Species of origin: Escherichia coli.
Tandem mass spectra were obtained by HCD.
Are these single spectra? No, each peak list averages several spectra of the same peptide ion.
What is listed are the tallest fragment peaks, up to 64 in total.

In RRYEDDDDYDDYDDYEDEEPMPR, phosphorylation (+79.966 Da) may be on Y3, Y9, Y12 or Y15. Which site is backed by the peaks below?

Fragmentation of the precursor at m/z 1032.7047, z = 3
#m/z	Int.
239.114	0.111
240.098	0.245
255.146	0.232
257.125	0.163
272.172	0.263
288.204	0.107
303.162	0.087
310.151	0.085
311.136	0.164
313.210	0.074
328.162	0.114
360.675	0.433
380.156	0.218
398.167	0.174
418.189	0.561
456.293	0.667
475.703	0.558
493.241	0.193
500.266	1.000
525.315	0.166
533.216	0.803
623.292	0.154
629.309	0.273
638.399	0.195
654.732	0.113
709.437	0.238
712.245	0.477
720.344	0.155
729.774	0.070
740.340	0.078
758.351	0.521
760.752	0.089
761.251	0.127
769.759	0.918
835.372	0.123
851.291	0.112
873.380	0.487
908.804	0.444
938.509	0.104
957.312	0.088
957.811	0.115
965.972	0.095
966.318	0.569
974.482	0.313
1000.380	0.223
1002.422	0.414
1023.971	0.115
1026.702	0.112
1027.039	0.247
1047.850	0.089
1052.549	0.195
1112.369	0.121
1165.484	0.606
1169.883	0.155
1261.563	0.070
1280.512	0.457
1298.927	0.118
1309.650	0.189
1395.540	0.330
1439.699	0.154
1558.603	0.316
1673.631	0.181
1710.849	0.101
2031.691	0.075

RRYEDDDDY(ph)DDYDDYEDEEPMPR, modified at Y9. On the basis of b10++ at 712.245, b11++ at 769.759 and y12+ at 1558.603, the site that fits is Y9, not Y12. Localization to Y9 is in line with b6++ at 418.189, b7++ at 475.703 and b8++ at 533.216; localization to Y3 is not. Ion(s) b11++ at 769.759, b14++ at 966.318 and y9+ at 1165.484: match for Y9, no match for Y15.

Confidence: 99%
Peak labels: 255.15 is y2-NH3+; 272.17 is y2+; 303.16 is b4++; 313.21 is b2+; 360.68 is b5++; 418.19 is b6++; 475.70 is b7++; 500.27 is y4+; 533.22 is b8++; 629.31 is y5+; 654.73 is b9++; 712.25 is b10++; 720.34 is b5+; 740.34 is y6-H2O+; 758.35 is y6+; 760.75 is b11-H2O++; 761.25 is b11-NH3++; 769.76 is b11++; 835.37 is b6+; 851.29 is b12++; 873.38 is y7+; 908.80 is b13++; 957.31 is b14-H2O++; 957.81 is b14-NH3++; 966.32 is b14++; 1002.42 is y8+; 1026.70 is precursor-H2O+++; 1027.04 is precursor-NH3+++; 1047.85 is b15++; 1112.37 is b16++; 1165.48 is y9+; 1169.88 is b17++; 1280.51 is y10+; 1298.93 is b19++; 1395.54 is y11+; 1558.60 is y12+; 1673.63 is y13+; 2031.69 is y15+